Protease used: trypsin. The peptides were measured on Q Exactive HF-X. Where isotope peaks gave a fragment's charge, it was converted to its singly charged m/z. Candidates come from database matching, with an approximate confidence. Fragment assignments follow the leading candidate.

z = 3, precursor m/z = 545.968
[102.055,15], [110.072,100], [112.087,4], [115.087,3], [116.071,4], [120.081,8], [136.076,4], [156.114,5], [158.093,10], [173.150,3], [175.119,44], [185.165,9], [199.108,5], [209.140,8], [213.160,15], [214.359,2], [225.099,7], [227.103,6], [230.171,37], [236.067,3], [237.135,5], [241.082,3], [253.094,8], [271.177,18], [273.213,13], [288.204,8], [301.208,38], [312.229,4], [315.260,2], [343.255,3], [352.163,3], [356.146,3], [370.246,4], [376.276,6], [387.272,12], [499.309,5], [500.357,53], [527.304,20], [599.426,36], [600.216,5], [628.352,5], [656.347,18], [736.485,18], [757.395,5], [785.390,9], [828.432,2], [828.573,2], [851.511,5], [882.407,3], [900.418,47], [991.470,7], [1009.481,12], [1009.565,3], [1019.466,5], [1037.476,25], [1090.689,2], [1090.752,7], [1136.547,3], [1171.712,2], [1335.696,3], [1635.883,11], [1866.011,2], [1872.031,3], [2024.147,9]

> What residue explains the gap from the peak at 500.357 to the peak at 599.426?
Measured gap 99.069 versus residue mass 99.068: a match to valine (V).

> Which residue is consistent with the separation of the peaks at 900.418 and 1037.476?
The observed gap, 137.058, agrees with the residue mass of histidine (H), 137.059.

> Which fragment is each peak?
y1 +R at 175.119; y2 +L at 288.204; y3 +V at 387.272; y4 +L at 500.357; y5 +V at 599.426; y6 +H at 736.485; y7 +D at 851.511; y11 at 1335.696; b1 +[TMT6plex]-A at 301.208; b3 +PE at 527.304; b4 +E at 656.347; b5 +E at 785.390; b6 +D at 900.418; b7 +H at 1037.476; b8 +V at 1136.547; y1-NH3 at 158.093; y2-NH3 at 271.177; y3-NH3 at 370.246; b6-H2O at 882.407; b7-H2O at 1019.466; a1 at 273.213; a3 at 499.309; a4 at 628.352; a5 at 757.395; a7 at 1009.481; internal-VL-CO at 185.165; internal-PE-CO at 199.108; internal-HV-CO at 209.140; internal-VL at 213.160; internal-DH-CO at 225.099; internal-PE at 227.103; internal-HV at 237.135; internal-DH at 253.094; internal-VLV at 312.229; internal-DHV at 352.163; internal-PEE at 356.146; internal-PEEED at 600.216; imm. E at 102.055; imm. H at 110.072; imm. R-NH3 at 112.087; tag ion at 230.171

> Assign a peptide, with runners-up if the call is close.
{"[TMT6plex]-APEEEDHVLVLR": 0.99}

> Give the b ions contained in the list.
b1, b3, b4, b5, b6, b7 and b8.

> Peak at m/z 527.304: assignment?
m/z 527.304 is labelled b3, which refers to the first 3 residues (APE), charge 1+.

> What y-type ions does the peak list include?
y1, y2, y3, y4, y5, y6, y7 and y11.

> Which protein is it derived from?
Protein disulfide-isomerase (P4HB, P07237), residues 19 to 30.